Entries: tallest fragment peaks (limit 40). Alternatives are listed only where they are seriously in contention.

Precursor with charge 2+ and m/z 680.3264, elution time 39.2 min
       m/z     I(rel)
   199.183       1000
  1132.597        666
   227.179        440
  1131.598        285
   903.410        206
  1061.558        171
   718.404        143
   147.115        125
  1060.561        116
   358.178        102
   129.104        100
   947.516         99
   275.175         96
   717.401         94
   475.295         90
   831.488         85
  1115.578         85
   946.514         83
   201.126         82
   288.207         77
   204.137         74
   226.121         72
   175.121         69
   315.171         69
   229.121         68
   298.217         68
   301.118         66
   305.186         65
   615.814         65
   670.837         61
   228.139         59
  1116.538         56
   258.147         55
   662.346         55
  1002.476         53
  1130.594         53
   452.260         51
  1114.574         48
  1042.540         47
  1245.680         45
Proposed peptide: (carb)-SLNVGSMAHSEGK
Reliability: 35%
Observed mass: 1358.638 Da
Peak identities:
mz,ion
129.104,y1-H2O
147.115,y1
204.137,y2
226.121,b2-H2O
315.171,y3-H2O
358.178,b3
903.410,y9
1002.476,y10

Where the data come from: The sample: material: bacterial cells; medium: meat simulation medium; time: exponential growth phase. Peptides were generated by digestion with trypsin. Data were collected with HCD fragmentation on Q Exactive HF-X.